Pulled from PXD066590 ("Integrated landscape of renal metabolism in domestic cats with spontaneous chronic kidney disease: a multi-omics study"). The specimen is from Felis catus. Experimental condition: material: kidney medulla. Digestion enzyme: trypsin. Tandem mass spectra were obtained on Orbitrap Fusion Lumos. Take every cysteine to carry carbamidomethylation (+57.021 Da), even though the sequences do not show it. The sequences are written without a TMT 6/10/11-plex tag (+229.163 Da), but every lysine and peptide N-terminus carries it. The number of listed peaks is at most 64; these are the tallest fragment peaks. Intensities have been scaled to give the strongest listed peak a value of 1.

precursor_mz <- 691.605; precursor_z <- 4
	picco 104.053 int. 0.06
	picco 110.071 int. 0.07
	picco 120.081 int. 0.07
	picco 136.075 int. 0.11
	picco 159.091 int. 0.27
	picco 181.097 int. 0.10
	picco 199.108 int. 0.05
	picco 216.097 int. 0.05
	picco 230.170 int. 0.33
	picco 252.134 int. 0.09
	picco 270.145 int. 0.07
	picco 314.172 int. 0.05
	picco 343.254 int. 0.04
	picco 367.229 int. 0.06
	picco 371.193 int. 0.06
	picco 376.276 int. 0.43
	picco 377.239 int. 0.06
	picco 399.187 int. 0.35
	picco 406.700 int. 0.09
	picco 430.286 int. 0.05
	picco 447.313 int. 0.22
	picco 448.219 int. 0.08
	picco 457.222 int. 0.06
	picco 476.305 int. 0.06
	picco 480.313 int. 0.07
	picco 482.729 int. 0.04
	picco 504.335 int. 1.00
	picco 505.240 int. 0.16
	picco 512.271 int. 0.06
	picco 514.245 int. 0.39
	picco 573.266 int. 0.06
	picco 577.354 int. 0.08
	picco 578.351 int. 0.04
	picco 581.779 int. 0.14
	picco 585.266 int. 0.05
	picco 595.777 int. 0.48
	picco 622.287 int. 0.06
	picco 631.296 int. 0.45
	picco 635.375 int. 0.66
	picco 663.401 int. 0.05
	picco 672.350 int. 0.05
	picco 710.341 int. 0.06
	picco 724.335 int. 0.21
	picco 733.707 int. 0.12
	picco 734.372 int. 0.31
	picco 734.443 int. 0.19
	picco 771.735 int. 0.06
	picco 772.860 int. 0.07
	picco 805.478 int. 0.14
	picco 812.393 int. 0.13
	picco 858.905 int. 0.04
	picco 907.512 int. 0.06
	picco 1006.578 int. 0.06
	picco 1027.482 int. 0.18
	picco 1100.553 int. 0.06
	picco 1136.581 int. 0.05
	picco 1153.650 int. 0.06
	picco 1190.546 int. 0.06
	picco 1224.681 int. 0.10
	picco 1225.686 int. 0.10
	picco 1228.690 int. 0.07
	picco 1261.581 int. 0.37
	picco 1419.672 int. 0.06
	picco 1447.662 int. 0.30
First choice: HLCGDTNYAWPTAEIAVMGAK
Certainty: confident, 99%
PTMs: only the fixed ones
Elemental formula: C117[13C]8H193N29[15N]2O35S2
Matched intensity: 80%
Backbone bonds with an ion: 16 of 20
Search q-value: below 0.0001
From protein: Propionyl-CoA carboxylase beta chain, mitochondrial (PCCB, A0ABI7ZH36)
Order taken from the database: C3-D5, T12-A13, E14-I15
Interpreted peaks:
	picco 104.053 int. 0.06 M immonium
	picco 110.071 int. 0.07 H immonium
	picco 120.081 int. 0.07 ?
	picco 136.075 int. 0.11 Y immonium
	picco 159.091 int. 0.27 W immonium
	picco 181.097 int. 0.10 int PT-H2O
	picco 199.108 int. 0.05 int PT
	picco 216.097 int. 0.05 int TN
	picco 230.170 int. 0.33 intact tag
	picco 252.134 int. 0.09 int PTA-H2O
	picco 270.145 int. 0.07 int PTA
	picco 314.172 int. 0.05 int AEI
	picco 343.254 int. 0.04 ?
	picco 367.229 int. 0.06 b1
	picco 371.193 int. 0.06 ?
	picco 376.276 int. 0.43 y1
	picco 377.239 int. 0.06 ?
	picco 399.187 int. 0.35 int PTAE
	picco 406.700 int. 0.09 b5++
	picco 430.286 int. 0.05 y2-NH3
	picco 447.313 int. 0.22 y2
	picco 448.219 int. 0.08 b6-H2O++
	picco 457.222 int. 0.06 b6++
	picco 476.305 int. 0.06 ?
	picco 480.313 int. 0.07 b2
	picco 482.729 int. 0.04 ?
	picco 504.335 int. 1.00 y3
	picco 505.240 int. 0.16 b7-H2O++
	picco 512.271 int. 0.06 int PTAEI
	picco 514.245 int. 0.39 b7++
	picco 573.266 int. 0.06 ?
	picco 577.354 int. 0.08 ?
	picco 578.351 int. 0.04 ?
	picco 581.779 int. 0.14 ?
	picco 585.266 int. 0.05 ?
	picco 595.777 int. 0.48 b8++
	picco 622.287 int. 0.06 b9-H2O++
	picco 631.296 int. 0.45 b9++
	picco 635.375 int. 0.66 y4
	picco 663.401 int. 0.05 ?
	picco 672.350 int. 0.05 ?
	picco 710.341 int. 0.06 ?
	picco 724.335 int. 0.21 b10++
	picco 733.707 int. 0.12 ?
	picco 734.372 int. 0.31 ?
	picco 734.443 int. 0.19 y5
	picco 771.735 int. 0.06 ?
	picco 772.860 int. 0.07 b11++
	picco 805.478 int. 0.14 y6
	picco 812.393 int. 0.13 b5
	picco 858.905 int. 0.04 b13++
	picco 907.512 int. 0.06 ?
	picco 1006.578 int. 0.06 ?
	picco 1027.482 int. 0.18 b7
	picco 1100.553 int. 0.06 ?
	picco 1136.581 int. 0.05 ?
	picco 1153.650 int. 0.06 ?
	picco 1190.546 int. 0.06 b8
	picco 1224.681 int. 0.10 ?
	picco 1225.686 int. 0.10 ?
	picco 1228.690 int. 0.07 ?
	picco 1261.581 int. 0.37 b9
	picco 1419.672 int. 0.06 a10
	picco 1447.662 int. 0.30 b10